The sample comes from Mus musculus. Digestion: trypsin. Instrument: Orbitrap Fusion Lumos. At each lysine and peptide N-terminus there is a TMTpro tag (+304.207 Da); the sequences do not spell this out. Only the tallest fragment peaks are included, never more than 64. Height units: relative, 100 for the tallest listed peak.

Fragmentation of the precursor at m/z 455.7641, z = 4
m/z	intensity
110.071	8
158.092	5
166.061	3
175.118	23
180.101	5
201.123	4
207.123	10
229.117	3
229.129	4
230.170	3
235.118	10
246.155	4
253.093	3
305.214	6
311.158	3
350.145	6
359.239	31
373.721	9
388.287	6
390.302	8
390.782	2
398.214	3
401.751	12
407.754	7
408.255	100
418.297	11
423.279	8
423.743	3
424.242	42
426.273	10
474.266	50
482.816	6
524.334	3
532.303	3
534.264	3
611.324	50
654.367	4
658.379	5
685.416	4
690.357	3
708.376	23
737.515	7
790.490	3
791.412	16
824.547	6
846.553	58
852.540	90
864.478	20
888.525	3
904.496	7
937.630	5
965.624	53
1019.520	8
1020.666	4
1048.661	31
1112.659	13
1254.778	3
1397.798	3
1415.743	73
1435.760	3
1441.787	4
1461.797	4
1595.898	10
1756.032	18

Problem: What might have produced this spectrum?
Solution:
* KDLM[+15.9949]PHDLAR: 0.99

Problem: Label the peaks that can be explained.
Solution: 175.118 y1+ +R, 246.155 y2+ +A, 359.239 y3+ +L, 474.266 y4+ +D, 611.324 y5+ +H, 708.376 y6+ +P, 737.515 b1+ +K, 852.540 b2+ +D, 965.624 b3+ +L, 1112.659 b4+ +M[+15.9949], 1461.797 b7+ +PHD, 158.092 y1-NH3+, 229.129 y2-NH3+, 791.412 y7-CH4SO+, 904.496 y8-CH4SO+, 1019.520 y9-CH4SO+, 1048.661 b4-CH4SO+, 1397.798 b7-CH4SO+, 824.547 a2+, 937.630 a3+, 201.123 int DL-CO, 207.123 int PH-CO, 229.117 int DL, 235.118 int PH, 253.093 int HD, 350.145 int PHD, 534.264 int PHDLA, 110.071 Imm-H, 305.214 intact tag

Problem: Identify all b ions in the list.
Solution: b1, b2, b3, b4 and b7.

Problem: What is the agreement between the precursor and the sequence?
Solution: The error is +0.1 ppm, given a calculated m/z of 455.7641.

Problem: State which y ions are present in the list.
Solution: y1, y2, y3, y4, y5 and y6.